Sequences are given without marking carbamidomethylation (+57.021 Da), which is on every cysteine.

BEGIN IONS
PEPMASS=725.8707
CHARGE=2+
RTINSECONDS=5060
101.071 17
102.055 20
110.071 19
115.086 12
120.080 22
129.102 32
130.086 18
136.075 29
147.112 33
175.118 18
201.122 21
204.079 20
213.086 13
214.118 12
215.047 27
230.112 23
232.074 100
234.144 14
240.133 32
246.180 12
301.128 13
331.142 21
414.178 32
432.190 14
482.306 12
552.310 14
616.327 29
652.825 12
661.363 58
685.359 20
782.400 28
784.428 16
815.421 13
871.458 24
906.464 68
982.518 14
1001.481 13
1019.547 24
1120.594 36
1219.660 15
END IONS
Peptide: ACVTIGDQNFVVK (99%)
Modifications: only the fixed ones
Theoretical neutral mass: 1449.7286 Da
Explained intensity: 50%
Organism: Sparus aurata
Measured neutral mass: 1449.727 Da
Order not fixed by the main ion series: A1-C2, G6-V11
Fragment assignments: 101.07 Q immonium, 120.08 F immonium, 129.10 y1-H2O, 130.09 y1-NH3, 147.11 y1, 201.12 internal VT, 204.08 a2, 232.07 b2, 246.18 y2, 331.14 b3, 414.18 b4-H2O, 432.19 b4, 906.46 y8, 1019.55 y9, 1120.59 y10, 1219.66 y11

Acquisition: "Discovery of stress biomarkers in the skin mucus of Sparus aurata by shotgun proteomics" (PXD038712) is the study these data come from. The sample was sourced from Sparus aurata. Experimental condition: material: skin mucus; treatment: hypoxia. The proteins underwent trypsin digestion. Analysis was carried out on Q Exactive.